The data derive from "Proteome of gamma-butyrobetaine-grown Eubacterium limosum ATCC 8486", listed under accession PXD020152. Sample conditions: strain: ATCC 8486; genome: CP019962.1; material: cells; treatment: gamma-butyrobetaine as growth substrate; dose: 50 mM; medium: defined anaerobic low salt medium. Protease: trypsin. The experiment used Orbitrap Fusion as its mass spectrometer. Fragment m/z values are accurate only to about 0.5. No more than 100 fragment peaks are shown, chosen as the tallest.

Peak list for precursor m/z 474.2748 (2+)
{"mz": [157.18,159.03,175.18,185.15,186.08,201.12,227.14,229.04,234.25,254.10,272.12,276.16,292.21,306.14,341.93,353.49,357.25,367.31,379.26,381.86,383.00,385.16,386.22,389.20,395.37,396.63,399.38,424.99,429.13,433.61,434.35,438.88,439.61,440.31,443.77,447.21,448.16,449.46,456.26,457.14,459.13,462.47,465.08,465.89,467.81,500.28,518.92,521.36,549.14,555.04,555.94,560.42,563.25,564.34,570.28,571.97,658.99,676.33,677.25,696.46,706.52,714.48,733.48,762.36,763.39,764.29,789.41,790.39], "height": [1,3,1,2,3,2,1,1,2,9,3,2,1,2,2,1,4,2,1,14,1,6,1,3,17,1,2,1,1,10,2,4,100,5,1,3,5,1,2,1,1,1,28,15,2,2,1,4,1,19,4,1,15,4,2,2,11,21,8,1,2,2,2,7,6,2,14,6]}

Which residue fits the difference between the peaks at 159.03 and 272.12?
Observed 113.09, residue mass 113.08, matched to leucine or isoleucine (L/I).

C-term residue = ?
K, lysine.

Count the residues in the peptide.
A total of 9 residues.

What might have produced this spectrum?
- ASLIDTLSK [confident]

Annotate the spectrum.
465.08 -> prec-H2O 2+ | 676.33 -> y6 | 395.37 -> y7 2+ | 563.25 -> y5 | 789.41 -> y7 | 254.10 -> b3-H2O | 677.25 -> y6 M+1 | 385.16 -> b4 | 790.39 -> y7 M+1 | 448.16 -> y4 | 564.34 -> y5 M+1 | 438.88 -> y8 2+ | 357.25 -> a4 | 272.12 -> b3 | 159.03 -> b2 | 386.22 -> b4 M+1

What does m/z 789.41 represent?
The peak at m/z 789.41 belongs to y7, i.e. the last 7 residues (LIDTLSK), charge 1+.

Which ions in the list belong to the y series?
y4, y5, y6, y7 and y8.